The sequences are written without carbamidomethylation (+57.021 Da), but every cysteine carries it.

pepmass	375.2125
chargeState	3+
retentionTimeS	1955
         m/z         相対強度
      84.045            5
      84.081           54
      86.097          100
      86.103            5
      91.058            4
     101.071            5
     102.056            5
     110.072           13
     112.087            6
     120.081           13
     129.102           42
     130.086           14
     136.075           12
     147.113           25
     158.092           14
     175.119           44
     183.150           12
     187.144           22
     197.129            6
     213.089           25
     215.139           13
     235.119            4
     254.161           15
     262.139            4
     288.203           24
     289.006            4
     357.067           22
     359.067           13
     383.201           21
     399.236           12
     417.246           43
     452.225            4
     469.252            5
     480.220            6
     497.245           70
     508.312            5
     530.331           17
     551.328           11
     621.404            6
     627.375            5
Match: RPENPIEIR 99%
Modified residues: none; Formula: C48H82N16O15; Mass error: +1.0 ppm; Explained intensity: 54%; Organism: Dreissena polymorpha; Neutral mass: 1122.616 Da; Residues whose order the peaks leave open: R1-P2
Marked peaks: {"175.119": "y1", "288.203": "y2", "417.246": "y3", "530.331": "y4", "627.375": "y5", "254.161": "b2", "383.201": "b3", "497.245": "b4", "158.092": "y1-NH3", "399.236": "y3-H2O", "480.220": "b4-NH3", "469.252": "a4", "84.045": "immonium E-H2O", "86.097": "immonium L/I", "102.056": "immonium E", "112.087": "immonium R-NH3"}

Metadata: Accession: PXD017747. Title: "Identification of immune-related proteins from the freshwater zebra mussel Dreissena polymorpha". The analysed material came from Dreissena polymorpha. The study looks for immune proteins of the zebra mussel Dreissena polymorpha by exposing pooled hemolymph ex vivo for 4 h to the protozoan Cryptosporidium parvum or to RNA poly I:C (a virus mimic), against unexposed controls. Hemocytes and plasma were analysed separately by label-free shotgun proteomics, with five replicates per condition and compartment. The peptides result from digestion with trypsin. Instrument = Q Exactive HF.